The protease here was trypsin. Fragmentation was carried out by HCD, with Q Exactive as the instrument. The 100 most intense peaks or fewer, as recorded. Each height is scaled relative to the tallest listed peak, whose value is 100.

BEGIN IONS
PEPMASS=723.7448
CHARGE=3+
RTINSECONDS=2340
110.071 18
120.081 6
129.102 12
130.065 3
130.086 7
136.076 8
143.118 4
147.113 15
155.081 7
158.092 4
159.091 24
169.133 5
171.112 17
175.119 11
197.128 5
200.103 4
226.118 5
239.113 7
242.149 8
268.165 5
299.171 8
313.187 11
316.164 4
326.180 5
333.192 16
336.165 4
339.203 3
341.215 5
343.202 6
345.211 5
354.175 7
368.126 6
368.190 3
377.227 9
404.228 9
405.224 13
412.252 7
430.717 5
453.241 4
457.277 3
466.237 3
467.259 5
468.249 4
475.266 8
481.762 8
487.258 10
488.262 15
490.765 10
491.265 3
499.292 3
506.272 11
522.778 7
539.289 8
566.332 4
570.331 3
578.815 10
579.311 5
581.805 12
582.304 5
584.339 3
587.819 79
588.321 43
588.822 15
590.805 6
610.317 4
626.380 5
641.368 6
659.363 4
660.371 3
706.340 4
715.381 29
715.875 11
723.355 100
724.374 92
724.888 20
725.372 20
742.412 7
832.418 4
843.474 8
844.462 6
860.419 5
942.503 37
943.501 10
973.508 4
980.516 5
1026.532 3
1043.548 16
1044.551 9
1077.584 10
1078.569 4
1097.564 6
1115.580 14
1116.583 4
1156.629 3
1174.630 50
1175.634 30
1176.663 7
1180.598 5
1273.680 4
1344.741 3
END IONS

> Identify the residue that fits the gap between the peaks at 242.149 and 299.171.
A difference of 57.022 is observed; it matches glycine (G), residue mass 57.021.

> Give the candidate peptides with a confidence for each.
1. IGAGSVVLQAVPPHTTAAGVPAR [99%]

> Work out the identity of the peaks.
| m/z | ion |
|---|---|
| 587.819 | y12++ |
| 1174.630 | y12 |
| 588.321 | y12++ isotope |
| 1175.634 | y12 isotope |
| 110.071 | immonium H |
| 171.112 | b2 |
| 588.822 | y12++ 2nd isotope |
| 313.187 | internal-LQA |
| 175.119 | y1 |
| 1077.584 | y11 |
| 578.815 | y12-H2O++ |
| 490.765 | y10++ |
| 843.474 | y9 |
| 481.762 | y10-H2O++ |
| 539.289 | y11++ |
| 242.149 | b3 |
| 299.171 | b4 |
| 742.412 | y8 |
| 412.252 | internal-VLQA |
| 343.202 | y3 |
| 641.368 | y7 |
| 268.165 | internal-AVP |
| 467.259 | b6-H2O |
| 341.215 | internal-VLQ |
| 579.311 | y12-H2O++ isotope |
| 980.516 | y10 |
| 326.180 | y3-NH3 |
| 566.332 | b7-H2O |
| 200.103 | internal-AAG |
| 336.165 | internal-PHT |
| 143.118 | a2 |
| 1273.680 | y13 |
| 158.092 | y1-NH3 |
| 499.292 | y5 |
| 570.331 | y6 |
| 368.190 | b5-H2O |
| 584.339 | b7 |
| 1156.629 | y12-H2O |
| 491.265 | y10++ isotope |
| 1344.741 | y14 |